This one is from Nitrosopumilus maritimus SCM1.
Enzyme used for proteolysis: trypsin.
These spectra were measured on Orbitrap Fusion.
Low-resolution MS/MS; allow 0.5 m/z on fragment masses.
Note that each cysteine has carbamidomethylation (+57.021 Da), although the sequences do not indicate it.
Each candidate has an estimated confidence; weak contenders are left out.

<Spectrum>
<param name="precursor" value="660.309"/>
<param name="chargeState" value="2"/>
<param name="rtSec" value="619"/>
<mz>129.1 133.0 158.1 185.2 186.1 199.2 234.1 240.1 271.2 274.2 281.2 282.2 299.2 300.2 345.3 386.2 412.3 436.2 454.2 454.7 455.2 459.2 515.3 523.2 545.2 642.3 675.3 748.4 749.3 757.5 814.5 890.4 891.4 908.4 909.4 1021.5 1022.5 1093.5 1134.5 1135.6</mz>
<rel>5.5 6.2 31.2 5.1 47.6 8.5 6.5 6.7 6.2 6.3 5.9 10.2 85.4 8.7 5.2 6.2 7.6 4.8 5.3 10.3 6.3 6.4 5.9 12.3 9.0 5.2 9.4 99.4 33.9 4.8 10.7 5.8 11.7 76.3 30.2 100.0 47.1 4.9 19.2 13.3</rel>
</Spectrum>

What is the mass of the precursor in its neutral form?
1318.603 Da, where the mass equals 2 times (m/z − 1.00728).

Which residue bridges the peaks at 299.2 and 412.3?
Peak-to-peak difference 113.1; matches leucine or isoleucine (L/I), residue mass 113.1.

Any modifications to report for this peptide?
No reportable modification.

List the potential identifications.
NAILCPQCESK (very high, 99%)

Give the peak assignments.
{"y2": 234.1, "y4": 523.2, "y6": 748.4, "y7": 908.4, "y7^2": 454.7, "y8": 1021.5, "y9": 1134.5, "b2": 186.1, "b3": 299.2, "b4": 412.3, "y1-H2O": 129.1, "y3-H2O": 345.3, "y7-H2O": 890.4, "y7-NH3": 891.4, "b3-H2O": 281.2, "b3-NH3": 282.2, "a2": 158.1, "a3": 271.2, "y6+i": 749.3, "y7+i": 909.4, "y8+i": 1022.5, "y9+i": 1135.6}